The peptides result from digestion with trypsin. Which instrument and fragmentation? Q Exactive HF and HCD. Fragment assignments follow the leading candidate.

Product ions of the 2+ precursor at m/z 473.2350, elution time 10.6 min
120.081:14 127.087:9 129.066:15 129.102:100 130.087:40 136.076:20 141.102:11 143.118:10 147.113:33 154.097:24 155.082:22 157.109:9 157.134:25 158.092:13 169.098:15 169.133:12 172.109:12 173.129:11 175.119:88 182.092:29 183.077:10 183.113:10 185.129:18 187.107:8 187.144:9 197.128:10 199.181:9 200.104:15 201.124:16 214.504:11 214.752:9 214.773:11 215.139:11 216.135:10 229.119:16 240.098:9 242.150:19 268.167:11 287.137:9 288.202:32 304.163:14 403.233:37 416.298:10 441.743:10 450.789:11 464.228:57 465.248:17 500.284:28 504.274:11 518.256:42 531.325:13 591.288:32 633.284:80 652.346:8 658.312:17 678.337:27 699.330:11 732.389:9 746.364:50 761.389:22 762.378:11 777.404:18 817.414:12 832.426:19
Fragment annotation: 175.119 (y1 +R), 304.163 (y2 +E), 403.233 (y3 +V), 518.256 (y4 +D), 633.284 (y5 +D), 746.364 (y6 +I), 817.414 (y7 +A), 200.104 (b2 +QA), 157.109 (y1-H2O), 158.092 (y1-NH3), 287.137 (y2-NH3), 182.092 (b2-H2O), 183.077 (b2-NH3), 172.109 (a2), 464.228 (precursor-H2O^2+)
Candidates, best first:
1. QAIDDVER | 0.99
Matched intensity: 36%